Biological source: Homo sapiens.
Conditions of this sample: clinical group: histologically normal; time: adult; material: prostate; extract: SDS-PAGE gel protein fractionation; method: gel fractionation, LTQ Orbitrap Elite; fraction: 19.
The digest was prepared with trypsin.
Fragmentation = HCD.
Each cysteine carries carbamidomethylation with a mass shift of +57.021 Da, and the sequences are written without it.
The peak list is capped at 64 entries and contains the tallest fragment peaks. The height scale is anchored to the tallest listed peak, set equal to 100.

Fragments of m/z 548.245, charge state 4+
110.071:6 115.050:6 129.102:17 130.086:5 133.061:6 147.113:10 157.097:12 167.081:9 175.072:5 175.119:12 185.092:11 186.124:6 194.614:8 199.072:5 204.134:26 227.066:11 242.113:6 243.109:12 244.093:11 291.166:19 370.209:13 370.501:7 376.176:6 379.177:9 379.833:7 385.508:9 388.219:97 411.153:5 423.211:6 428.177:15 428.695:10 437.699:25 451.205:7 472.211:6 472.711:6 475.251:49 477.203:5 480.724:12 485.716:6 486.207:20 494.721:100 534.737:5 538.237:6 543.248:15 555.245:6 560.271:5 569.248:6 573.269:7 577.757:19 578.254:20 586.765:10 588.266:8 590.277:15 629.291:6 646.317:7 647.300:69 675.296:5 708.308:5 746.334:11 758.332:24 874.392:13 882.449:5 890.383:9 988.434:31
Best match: GGQAHHGTQNPSQDQGN(deam)SPSGK - 99%
Share of listed intensity explained: 84% | Bonds covered: 18 of 21 | Source protein: Semenogelin-2 (SEMG2, Q02383) | Location: 132-153 | Protein's organism: Homo sapiens | Neutral mass: 2188.951 Da | Residues the ladder does not order: A4-H5, G7-T8
Peak identities: y1 = 147.113, y2 = 204.134, y3 = 291.166, y4 = 388.219, y4(2+) = 194.614, y5 = 475.251, y6 = 590.277, y7 = 647.300, y9 = 890.383, b2 = 115.050, b3 = 243.109, b5 = 451.205, b6 = 588.266, b8 = 746.334, b9 = 874.392, b9(2+) = 437.699, b10 = 988.434, b10(2+) = 494.721, b11(2+) = 543.248, b12(2+) = 586.765, b14(2+) = 708.308, y1-H2O = 129.102, y1-NH3 = 130.086, y2-H2O = 186.124, y4-H2O = 370.209, y7-H2O = 629.291, y8-NH3 = 758.332, y8-H2O(2+) = 379.177, b9-H2O(2+) = 428.695, b10-H2O(2+) = 485.716, b10-NH3(2+) = 486.207, b11-NH3(2+) = 534.737, b12-H2O(2+) = 577.757, b12-NH3(2+) = 578.254, a5 = 423.211, a6 = 560.271, internal PS-CO = 157.097, internal PS-H2O = 167.081, internal PS = 185.092, internal PSG = 242.113, internal QD = 244.093, internal PSQD = 428.177, imm H = 110.071